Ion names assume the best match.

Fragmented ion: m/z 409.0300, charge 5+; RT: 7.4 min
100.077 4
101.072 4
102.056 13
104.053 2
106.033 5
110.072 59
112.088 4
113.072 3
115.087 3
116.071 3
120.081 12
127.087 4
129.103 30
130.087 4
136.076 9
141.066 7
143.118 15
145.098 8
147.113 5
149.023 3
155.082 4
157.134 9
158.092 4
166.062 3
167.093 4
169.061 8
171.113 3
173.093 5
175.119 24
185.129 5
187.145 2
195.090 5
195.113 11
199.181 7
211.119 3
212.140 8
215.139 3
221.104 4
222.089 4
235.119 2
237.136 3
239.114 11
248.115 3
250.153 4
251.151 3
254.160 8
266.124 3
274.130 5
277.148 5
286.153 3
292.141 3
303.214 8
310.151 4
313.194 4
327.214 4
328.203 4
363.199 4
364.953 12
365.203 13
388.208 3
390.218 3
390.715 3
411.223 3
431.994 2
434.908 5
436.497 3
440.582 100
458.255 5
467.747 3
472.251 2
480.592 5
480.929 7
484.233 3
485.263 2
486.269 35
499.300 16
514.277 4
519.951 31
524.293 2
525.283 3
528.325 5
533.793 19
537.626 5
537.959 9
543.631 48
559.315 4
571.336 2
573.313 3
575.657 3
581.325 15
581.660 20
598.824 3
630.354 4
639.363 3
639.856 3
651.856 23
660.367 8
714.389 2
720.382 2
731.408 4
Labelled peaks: 175.119 y(1), 499.300 y(5), 250.153 y(5)²⁺, 328.203 y(6)²⁺, 485.263 y(9)²⁺, 533.793 y(10)²⁺, 660.367 y(12)²⁺, 440.582 y(12)³⁺, 486.269 y(13)³⁺, 519.951 y(14)³⁺, 543.631 y(15)³⁺, 581.325 y(16)³⁺, 158.092 y(1)-NH3, 327.214 y(3)-H2O, 525.283 y(10)-NH3²⁺, 651.856 y(12)-NH3²⁺, 720.382 y(13)-NH3²⁺, 169.061 b(2)-H2O, 102.056 a(1), 127.087 PG-CO internal, 143.118 GL-CO internal, 145.098 AT-CO internal, 155.082 PG internal, 157.134 LA-CO internal, 171.113 GL internal, 173.093 AT internal, 185.129 LA internal, 211.119 TH-CO internal, 221.104 TH-H2O internal, 235.119 HP internal, 239.114 TH internal, 254.160 PR internal, 286.153 ER internal, 292.141 ATH-H2O internal, 310.151 ATH internal, 101.072 imm. Q, 110.072 imm. H, 112.088 imm. R-NH3, 581.660 y(16)³⁺ 13C
Likeliest peptide: EGLLATHPRPGQERPGVAR
Confidence: 90%
Modifications: none
Theoretical neutral mass: 2040.0977 Da
Protein match: Microtubule-associated protein 1S (MAP1S, Q66K74)
Residues: 485-503
Organism: Homo sapiens
Measured neutral mass: 2040.114 Da
Residues whose order the peaks leave open: E1-L3, P8-R9, G11-E13, P15-A18

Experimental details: Derived from Homo sapiens. Conditions of this sample: material: peripheral blood mononuclear cells; treatment: inflammatory stimulation plus dexamethasone; extract: nuclear proteins; method: Q Exactive LC-MS/MS. The proteins underwent trypsin digestion. The fragmentation method was HCD.